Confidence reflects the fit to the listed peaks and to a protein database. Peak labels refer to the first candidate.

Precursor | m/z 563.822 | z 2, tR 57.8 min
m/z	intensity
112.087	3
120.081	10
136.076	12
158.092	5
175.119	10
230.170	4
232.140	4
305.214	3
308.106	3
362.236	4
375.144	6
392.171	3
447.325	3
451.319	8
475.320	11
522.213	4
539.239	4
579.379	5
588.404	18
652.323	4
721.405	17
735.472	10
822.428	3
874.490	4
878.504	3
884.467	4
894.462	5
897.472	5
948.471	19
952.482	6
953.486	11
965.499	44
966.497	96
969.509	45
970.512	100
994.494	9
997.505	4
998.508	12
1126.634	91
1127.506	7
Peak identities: [(112.09, "immonium R-NH3"), (120.08, "immonium F"), (158.09, "y(1)-NH3"), (175.12, "y(1)"), (232.14, "y(2)"), (305.21, "cleaved tag"), (362.24, "b(1)"), (375.14, "y(3)-NH3"), (392.17, "y(3)"), (447.33, "a(2)"), (475.32, "b(2)"), (522.21, "y(4)-NH3"), (539.24, "y(4)"), (588.40, "b(3)"), (652.32, "y(5)"), (735.47, "b(4)"), (1126.63, "prec")]
Proposed peptide: (+304.21)-GILFC(+57.02)GR, probability 99%
Mods: a TMTpro tag on the N-terminus and carbamidomethylation on C5 | Theoretical neutral mass: 1125.6289 Da | Cleavages seen: 6 of 6 | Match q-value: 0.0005 | Neutral mass: 1125.629 Da | Order not fixed by the main ion series: none

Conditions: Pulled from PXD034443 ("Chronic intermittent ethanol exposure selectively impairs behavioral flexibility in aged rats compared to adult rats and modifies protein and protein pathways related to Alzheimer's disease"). This one is from Rattus norvegicus. Recorded for this sample: material: hippocampus; time: aged (70 weeks old at start); tmt mix: ethanol gavage and water gavage rats; fraction: 5. The sample was digested using trypsin. For these measurements the instrument was Q Exactive HF.